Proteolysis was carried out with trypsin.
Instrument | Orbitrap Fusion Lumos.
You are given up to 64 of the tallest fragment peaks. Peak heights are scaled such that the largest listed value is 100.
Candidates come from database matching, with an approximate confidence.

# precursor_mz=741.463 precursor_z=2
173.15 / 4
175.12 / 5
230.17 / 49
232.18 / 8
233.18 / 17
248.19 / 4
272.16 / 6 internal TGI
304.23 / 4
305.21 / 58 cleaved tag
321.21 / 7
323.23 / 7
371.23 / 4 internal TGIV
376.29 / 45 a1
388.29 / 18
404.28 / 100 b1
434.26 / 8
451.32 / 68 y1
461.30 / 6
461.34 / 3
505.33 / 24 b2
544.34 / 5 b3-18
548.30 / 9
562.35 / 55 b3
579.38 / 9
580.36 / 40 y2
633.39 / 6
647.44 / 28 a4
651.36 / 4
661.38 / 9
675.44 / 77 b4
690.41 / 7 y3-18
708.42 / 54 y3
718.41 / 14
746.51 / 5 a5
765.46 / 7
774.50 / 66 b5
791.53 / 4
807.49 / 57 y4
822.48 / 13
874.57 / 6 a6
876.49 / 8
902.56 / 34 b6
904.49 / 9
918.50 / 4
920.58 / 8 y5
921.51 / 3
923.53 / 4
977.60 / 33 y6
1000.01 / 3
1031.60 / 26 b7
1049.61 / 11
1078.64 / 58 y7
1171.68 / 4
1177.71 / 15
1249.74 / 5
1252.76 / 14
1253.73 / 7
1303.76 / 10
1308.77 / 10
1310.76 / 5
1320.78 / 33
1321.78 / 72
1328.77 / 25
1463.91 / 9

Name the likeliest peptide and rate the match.
[TMTpro]-VTGIVQEK[TMTpro]
Match probability: 99%
Alternatives: none in contention

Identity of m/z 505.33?
The ion b2 accounts for m/z 505.33: the first 2 residues (VT), charge 1+.

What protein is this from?
E3 ubiquitin-protein ligase RNF123 (Rnf123, Q5XPI3), residues 26 to 33.

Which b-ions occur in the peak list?
b1, b2, b3, b4, b5, b6 and b7.